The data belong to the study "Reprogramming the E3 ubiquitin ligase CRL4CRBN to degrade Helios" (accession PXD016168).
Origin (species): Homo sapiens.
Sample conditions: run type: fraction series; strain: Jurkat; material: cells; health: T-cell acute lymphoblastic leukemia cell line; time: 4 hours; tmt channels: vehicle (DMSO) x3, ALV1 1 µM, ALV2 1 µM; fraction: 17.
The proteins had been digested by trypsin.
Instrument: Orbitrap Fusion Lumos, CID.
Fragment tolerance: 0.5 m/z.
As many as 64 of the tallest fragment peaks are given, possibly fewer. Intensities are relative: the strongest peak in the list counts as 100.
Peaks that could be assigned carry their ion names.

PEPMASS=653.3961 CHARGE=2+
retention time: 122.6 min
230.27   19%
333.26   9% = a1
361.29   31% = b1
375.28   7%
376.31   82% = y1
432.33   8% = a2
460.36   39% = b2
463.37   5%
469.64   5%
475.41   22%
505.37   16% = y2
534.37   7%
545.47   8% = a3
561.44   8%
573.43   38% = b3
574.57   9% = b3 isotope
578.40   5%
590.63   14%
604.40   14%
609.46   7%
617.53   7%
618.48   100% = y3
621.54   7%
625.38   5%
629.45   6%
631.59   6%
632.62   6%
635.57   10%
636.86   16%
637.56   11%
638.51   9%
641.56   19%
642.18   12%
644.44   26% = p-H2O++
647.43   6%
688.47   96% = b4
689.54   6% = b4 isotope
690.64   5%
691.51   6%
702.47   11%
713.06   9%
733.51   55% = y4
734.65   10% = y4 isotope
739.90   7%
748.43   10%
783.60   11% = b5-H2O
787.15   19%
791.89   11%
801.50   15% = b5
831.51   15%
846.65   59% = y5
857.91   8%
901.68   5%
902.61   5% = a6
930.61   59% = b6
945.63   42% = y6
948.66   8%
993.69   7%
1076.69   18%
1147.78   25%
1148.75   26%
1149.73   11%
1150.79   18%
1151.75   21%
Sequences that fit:
* (tmt)-MVIDLEK(tmt) (prob. 0.99)
Backbone bonds with an ion: 6 of 6
Taxon: Homo sapiens